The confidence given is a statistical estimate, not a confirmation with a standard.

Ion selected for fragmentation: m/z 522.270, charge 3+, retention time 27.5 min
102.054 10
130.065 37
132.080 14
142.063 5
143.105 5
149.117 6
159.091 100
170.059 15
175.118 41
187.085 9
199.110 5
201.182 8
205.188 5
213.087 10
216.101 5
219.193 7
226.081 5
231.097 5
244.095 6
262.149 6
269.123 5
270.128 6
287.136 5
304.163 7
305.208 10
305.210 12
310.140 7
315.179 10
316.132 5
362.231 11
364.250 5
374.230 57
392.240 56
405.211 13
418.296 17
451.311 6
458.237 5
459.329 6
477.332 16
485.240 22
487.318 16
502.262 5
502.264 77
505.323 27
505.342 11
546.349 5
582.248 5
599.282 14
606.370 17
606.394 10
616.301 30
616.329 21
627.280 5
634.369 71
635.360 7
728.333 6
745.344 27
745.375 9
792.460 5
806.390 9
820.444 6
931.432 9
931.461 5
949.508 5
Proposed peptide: (itraq8)-SLEWENPTER, 99%
Chemical formula: C61[13C]7H105N18[15N]O23; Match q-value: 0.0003; Source protein: Glycogen debranching enzyme (AGL, A0ABI7YP35); Protein positions: 64-73; Taxon: Felis catus
Annotated peaks:
102.054 10 imm E
130.065 37 ?
132.080 14 ?
142.063 5 ?
143.105 5 ?
149.117 6 ?
159.091 100 imm W
170.059 15 ?
175.118 41 y_1
187.085 9 ?
199.110 5 ?
201.182 8 ?
205.188 5 ?
213.087 10 int(TE-H2O)
216.101 5 ?
219.193 7 ?
226.081 5 ?
231.097 5 int(TE)
244.095 6 ?
262.149 6 ?
269.123 5 ?
270.128 6 ?
287.136 5 y_2-NH3
304.163 7 y_2
305.208 10 ?
305.210 12 cleaved tag
310.140 7 ?
315.179 10 ?
316.132 5 ?
362.231 11 ?
364.250 5 a_1
374.230 57 ?
392.240 56 b_1
405.211 13 y_3
418.296 17 ?
451.311 6 ?
458.237 5 ?
459.329 6 ?
477.332 16 a_2
485.240 22 y_4-NH3
487.318 16 b_2-H2O
502.262 5 y_4
502.264 77 ?
505.323 27 b_2
505.342 11 ?
546.349 5 ?
582.248 5 ?
599.282 14 y_5-NH3
606.370 17 a_3
606.394 10 ?
616.301 30 y_5
616.329 21 ?
627.280 5 ?
634.369 71 b_3
635.360 7 ?
728.333 6 y_6-NH3
745.344 27 y_6
745.375 9 ?
792.460 5 ?
806.390 9 ?
820.444 6 b_4
931.432 9 y_7
931.461 5 ?
949.508 5 b_5

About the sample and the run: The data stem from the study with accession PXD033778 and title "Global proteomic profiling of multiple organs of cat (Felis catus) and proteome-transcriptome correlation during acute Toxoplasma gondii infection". The sample under study is from Felis catus. Sample conditions: time: 7 days post-infection. The proteins were cleaved with trypsin. Instrument used: TripleTOF 5600.